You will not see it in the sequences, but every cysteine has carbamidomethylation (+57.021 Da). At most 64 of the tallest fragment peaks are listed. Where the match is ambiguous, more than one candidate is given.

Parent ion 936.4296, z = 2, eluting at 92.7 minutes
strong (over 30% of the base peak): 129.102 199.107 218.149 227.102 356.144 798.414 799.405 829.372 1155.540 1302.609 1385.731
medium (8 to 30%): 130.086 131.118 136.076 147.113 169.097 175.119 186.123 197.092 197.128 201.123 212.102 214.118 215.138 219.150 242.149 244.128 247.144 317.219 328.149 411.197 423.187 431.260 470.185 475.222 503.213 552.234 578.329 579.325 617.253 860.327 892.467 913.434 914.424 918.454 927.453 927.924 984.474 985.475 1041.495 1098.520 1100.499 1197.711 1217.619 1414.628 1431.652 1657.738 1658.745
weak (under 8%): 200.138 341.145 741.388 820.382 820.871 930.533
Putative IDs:
1. VNPEEFGGGADGYFDVAK [fairly high]
Chemical formula: C84H118N20O29
Theoretical neutral mass: 1870.8374 Da
Precursor mass error: +3.9 ppm
Matched intensity: 40%
Peak labels: 129.102 -> y1-H2O, 130.086 -> y1-NH3, 136.076 -> imm(Y), 147.113 -> y1, 186.123 -> a2, 197.092 -> b2-NH3, 200.138 -> y2-H2O, 201.123 -> y2-NH3, 214.118 -> b2, 218.149 -> y2, 317.219 -> y3, 341.145 -> int. NPE, 356.144 -> int. PEE, 423.187 -> b4-NH3, 470.185 -> int. NPEE, 503.213 -> int. PEEF, 552.234 -> b5-NH3, 579.325 -> y5, 617.253 -> int. PEEFGG, 799.405 -> y7, 820.871 -> y16-H2O++, 914.424 -> y8, 927.924 -> precursor-NH3++, 985.475 -> y9, 1414.628 -> y14-H2O, 1658.745 -> y16

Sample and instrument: enzyme=trypsin. Spectra were recorded on Q Exactive Plus using HCD fragmentation.